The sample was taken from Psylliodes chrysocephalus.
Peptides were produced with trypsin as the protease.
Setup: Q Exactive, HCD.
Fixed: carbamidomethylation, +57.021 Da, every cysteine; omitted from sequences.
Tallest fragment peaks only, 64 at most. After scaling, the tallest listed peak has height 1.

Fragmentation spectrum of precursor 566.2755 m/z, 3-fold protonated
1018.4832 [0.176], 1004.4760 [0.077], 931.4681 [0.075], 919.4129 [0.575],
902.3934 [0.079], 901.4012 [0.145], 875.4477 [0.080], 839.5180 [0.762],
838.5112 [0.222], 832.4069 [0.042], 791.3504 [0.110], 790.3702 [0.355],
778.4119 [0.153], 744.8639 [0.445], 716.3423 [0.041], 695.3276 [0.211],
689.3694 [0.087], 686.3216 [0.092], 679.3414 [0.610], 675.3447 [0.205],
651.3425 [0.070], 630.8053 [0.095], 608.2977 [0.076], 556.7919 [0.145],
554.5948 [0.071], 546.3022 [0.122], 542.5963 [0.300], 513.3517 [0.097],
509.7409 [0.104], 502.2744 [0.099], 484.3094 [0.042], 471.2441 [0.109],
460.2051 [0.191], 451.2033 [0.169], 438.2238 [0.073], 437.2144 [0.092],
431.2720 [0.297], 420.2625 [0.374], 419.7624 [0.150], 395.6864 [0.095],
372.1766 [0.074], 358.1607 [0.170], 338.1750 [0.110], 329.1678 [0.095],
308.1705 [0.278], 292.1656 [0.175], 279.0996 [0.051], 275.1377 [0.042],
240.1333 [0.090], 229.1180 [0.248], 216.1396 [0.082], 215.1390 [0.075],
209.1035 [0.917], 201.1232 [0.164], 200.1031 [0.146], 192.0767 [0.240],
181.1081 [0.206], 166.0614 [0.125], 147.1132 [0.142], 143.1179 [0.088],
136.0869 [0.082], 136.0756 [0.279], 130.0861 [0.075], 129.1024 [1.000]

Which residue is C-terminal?
Lysine, written K.

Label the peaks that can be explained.
147.1132 is y1, 431.2720 is y3, 216.1396 is y3(2+), 546.3022 is y4, 675.3447 is y5, 338.1750 is y5(2+), 790.3702 is y6, 395.6864 is y6(2+), 919.4129 is y7, 460.2051 is y7(2+), 1018.4832 is y8, 509.7409 is y8(2+), 630.8053 is y10(2+), 695.3276 is y11(2+), 744.8639 is y12(2+), 542.5963 is y13(3+), 209.1035 is b2, 308.1705 is b3, 437.2144 is b4, 679.3414 is b6, 778.4119 is b7, 129.1024 is y1-H2O, 130.0861 is y1-NH3, 329.1678 is y5-H2O(2+), 901.4012 is y7-H2O, 902.3934 is y7-NH3, 451.2033 is y7-H2O(2+), 686.3216 is y11-H2O(2+), 1004.4760 is b9-H2O, 181.1081 is a2, 651.3425 is a6, 201.1232 is int(VE-CO), 229.1180 is int(VE), 358.1607 is int(VEE), 372.1766 is int(EEL), 471.2441 is int(VEEL)

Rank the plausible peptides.
AHVEELVEDEDQRK (99%)